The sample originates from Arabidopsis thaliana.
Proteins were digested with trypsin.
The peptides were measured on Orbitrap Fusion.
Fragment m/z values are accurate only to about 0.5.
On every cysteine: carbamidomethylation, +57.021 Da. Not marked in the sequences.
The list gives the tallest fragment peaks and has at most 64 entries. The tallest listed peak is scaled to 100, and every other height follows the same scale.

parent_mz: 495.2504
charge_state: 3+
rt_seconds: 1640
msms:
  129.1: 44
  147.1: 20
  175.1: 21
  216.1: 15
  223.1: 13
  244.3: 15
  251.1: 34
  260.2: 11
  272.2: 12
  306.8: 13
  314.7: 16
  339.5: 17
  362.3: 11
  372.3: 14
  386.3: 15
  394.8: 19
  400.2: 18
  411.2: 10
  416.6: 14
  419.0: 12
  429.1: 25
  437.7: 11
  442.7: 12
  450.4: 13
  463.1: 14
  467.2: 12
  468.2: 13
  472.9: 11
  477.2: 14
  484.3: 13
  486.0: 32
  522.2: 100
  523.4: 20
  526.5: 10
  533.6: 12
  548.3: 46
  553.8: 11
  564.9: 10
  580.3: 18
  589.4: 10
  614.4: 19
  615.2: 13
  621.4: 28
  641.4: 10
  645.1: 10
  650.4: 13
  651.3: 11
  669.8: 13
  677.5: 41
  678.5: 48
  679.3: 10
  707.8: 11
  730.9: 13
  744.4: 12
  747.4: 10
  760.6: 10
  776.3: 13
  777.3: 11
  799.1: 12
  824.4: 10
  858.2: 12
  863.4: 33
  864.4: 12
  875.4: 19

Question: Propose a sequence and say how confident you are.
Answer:
  HLVGDVGEEGESKK (firm)

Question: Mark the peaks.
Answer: 129.1 = y1-H2O | 147.1 = y1 | 251.1 = b2 | 362.3 = y3 | 522.2 = b5 | 523.4 = b5 M+1 | 548.3 = y5 | 621.4 = b6 | 669.8 = b13^2 | 677.5 = y6 | 678.5 = b7 | 679.3 = b7 M+1 | 863.4 = y8 | 864.4 = y8 M+1

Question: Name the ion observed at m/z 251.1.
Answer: What appears at m/z 251.1 is b2, namely the first 2 residues (HL), charge 1+.

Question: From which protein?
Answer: Protein KINESIN LIGHT CHAIN-RELATED 2 (KLCR2, Q9LII8), residues 77 to 90 (other genes whose proteins hold it: 2).